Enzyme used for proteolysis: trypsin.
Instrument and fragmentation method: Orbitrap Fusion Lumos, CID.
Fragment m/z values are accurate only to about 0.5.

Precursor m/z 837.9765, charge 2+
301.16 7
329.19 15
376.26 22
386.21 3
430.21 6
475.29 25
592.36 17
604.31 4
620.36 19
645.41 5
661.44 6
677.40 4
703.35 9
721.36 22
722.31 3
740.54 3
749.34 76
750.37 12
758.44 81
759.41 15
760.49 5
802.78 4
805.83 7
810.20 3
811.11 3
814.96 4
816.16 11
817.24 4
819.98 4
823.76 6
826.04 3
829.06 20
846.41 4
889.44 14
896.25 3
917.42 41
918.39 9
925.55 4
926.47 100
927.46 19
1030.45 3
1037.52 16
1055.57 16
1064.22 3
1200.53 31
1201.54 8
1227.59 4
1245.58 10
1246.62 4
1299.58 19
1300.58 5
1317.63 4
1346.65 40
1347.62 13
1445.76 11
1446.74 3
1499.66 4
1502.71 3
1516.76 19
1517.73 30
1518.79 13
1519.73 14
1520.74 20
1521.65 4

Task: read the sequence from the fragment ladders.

The precursor has m/z 837.9765 and charge 2+, which gives a neutral mass of 1673.938 Da.

y-ion ladder, read starting at the C-terminus, from H2O plus a proton (19.018):
y1 376.26: +357.24 = K(+229.16)
y2 475.29: +99.03 = V
y3 604.31: +129.02 = E
y4 661.44: +57.13 = G
y5 758.44: +97.00 = P
y7 926.47: +168.03 = perhaps A + P (order unknown)
y8 1055.57: +129.10 = E
y? 1245.58: +190.01 = a gap that this step does not resolve
y? 1346.65: +101.07 = T
Remaining mass between the last y ion and MH+: 328.30 = V with the terminal +229.16

b series | from N-terminus | start H+ (1.007):
b1 329.19: +328.18 = V with the terminal +229.16
b2 430.21: +101.02 = T
b? 620.36: +190.15 = a gap that this step does not resolve
b? 749.34: +128.98 = E
b? 846.41: +97.07 = P
b? 917.42: +71.01 = A
b? 1200.53: +283.11 = perhaps P + W (order unknown)
b? 1299.58: +99.05 = V
End of the b ladder to MH+ - H2O: 357.36 = K(+229.16)

Together the steps give (tmt)-VT{190.15}EPAPGEVK(tmt), with each open stretch written as its mass.

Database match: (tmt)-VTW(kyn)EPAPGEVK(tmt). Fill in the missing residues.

190.15 Da is W(kyn), whose residues add up to 190.074.
The peptide's calculated mass is 1673.939 Da.

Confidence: 90%
Marked peaks: y1 = 376.26, y2 = 475.29, y3 = 604.31, y4 = 661.44, y5 = 758.44, y7 = 926.47, y8 = 1055.57, y9 = 1245.58, y10 = 1346.65, b1 = 329.19, b2 = 430.21, b3 = 620.36, b4 = 749.34, b5 = 846.41, b6 = 917.42, b9 = 1200.53, b10 = 1299.58, y8-H2O = 1037.52, y9-H2O = 1227.59, a1 = 301.16, a3 = 592.36, a4 = 721.36, a6 = 889.44, parent-H2O 2+ = 829.06, b4 iso1 = 750.37, y5 iso1 = 759.41, b6 iso1 = 918.39, y7 iso1 = 927.46, b9 iso1 = 1201.54, y9 iso1 = 1246.62, b10 iso1 = 1300.58, y10 iso1 = 1347.62